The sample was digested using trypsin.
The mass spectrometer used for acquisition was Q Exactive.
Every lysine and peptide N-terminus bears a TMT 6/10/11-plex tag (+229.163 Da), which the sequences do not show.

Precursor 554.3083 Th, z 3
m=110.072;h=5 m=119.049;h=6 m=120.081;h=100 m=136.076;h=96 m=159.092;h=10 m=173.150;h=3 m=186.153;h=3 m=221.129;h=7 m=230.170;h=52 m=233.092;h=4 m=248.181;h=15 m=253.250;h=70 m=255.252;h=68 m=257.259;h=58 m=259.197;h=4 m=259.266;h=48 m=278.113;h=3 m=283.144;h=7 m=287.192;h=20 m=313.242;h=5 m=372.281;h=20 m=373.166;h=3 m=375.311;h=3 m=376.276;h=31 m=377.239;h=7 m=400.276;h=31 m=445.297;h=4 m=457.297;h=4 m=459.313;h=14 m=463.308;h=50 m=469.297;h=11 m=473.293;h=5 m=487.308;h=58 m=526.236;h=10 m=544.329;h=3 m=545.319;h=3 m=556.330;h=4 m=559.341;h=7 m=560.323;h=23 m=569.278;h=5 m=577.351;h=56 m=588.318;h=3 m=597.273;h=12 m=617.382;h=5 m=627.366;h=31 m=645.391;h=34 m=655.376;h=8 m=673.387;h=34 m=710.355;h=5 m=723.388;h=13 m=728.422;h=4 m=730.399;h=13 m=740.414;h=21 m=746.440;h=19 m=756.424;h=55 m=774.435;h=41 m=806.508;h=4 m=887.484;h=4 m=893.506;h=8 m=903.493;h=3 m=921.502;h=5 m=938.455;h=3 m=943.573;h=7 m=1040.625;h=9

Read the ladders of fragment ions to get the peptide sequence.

The precursor has m/z 554.3083 and charge 3+, which gives a neutral mass of 1659.903 Da.

y ladder, read from the C-terminal end, beginning with water plus a proton (19.018):
y1 376.276: +357.258 = K(+229.16)
y2 463.308: +87.032 = S
y3 577.351: +114.043 = N
y4 740.414: +163.063 = Y
y5 887.484: +147.070 = F
Beyond the last y ion, up to the whole peptide (MH+): 773.43 = an unresolved gap

Here is the b series, read from the N-terminus and starting from a proton (1.007):
b1 287.192: +286.185 = G with the terminal +229.16
b2 400.276: +113.084 = L/I
b3 487.308: +87.032 = S
b4 673.387: +186.079 = W
b5 774.435: +101.048 = T
b6 921.502: +147.067 = F

Assigned peptide GLSWTFYNSK, theoretical mass 1659.903 Da. Note that the steps do not separate L from I.

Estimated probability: 0.99
Annotation: 120.08: imm(F) | 136.08: imm(Y) | 487.31: b3 | 577.35: y3 | 756.42: b5-H2O | 230.17: cleaved tag | 463.31: y2 | 774.44: b5 | 673.39: b4 | 645.39: a4 | 400.28: b2 | 376.28: y1 | 560.32: y3-NH3 | 740.41: y4 | 287.19: b1 | 372.28: a2 | 746.44: a5 | 459.31: a3 | 723.39: y4-NH3 | 469.30: b3-H2O | 159.09: imm(W) | 893.51: a6 | 655.38: b4-H2O | 559.34: y3-H2O | 921.50: b6 | 445.30: y2-H2O | 887.48: y5 | 259.20: a1 | 278.11: internal-YN | 903.49: b6-H2O